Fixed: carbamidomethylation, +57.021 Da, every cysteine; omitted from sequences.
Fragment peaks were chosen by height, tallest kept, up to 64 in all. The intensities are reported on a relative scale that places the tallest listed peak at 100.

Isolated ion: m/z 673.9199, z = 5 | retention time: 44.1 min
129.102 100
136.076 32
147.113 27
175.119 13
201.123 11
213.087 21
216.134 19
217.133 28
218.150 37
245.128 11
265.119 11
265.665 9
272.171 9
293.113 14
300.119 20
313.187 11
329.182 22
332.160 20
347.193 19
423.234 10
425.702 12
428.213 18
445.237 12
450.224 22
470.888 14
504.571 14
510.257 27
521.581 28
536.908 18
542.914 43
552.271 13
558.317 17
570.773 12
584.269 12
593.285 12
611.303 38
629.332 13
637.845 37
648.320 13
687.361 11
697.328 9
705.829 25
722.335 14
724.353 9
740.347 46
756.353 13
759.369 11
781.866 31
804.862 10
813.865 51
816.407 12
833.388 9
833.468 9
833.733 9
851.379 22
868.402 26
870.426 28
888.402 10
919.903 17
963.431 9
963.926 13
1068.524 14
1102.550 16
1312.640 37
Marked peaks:
129.10	y1-H2O
136.08	Y immonium
147.11	y1
201.12	y2-NH3
213.09	DP internal
216.13	SK internal
217.13	PF-CO internal
218.15	y2
245.13	PF internal
265.12	TY internal
293.11	YE internal
300.12	PDS internal
313.19	SKP internal
329.18	y3-H2O
332.16	PFS internal
347.19	y3
425.70	y7-H2O²⁺
428.21	PDSK internal
445.24	b3
470.89	b11³⁺
504.57	b12³⁺
510.26	y4
542.91	b13³⁺
558.32	b4
584.27	b9²⁺
611.30	y5
648.32	b10²⁺
687.36	b5
705.83	b11²⁺
722.34	y6-H2O
740.35	y6
756.35	b12²⁺
804.86	b13-H2O²⁺
813.87	b13²⁺
816.41	b6
833.39	b21³⁺
851.38	y7-NH3
868.40	y7
870.43	y15²⁺
919.90	b15²⁺
963.43	b7
1068.52	y9
1312.64	y11
Rank 1: RCKLEEM[Oxidation]GFKDTDPDSKPFSLQETYEAK [99%]
PTMs: oxidation on M7; Formula: C145H225N37O51S2; Theoretical neutral mass: 3364.5592 Da; Precursor mass error: +1.2 ppm; Matched intensity: 75%; Residues whose order the peaks leave open: R1-K3, G8-F9, P14-D15, S16-K17, P18-F19, S20-L21

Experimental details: Sample organism: Homo sapiens. The sample: clinical group: histologically normal; time: fetal; material: ovary; extract: basic reversed-phase peptide fractionation; method: basic reversed-phase fractionation, LTQ Orbitrap Elite; fraction: 08. The protein sample was treated with trypsin for digestion. Precursor fragmentation: HCD.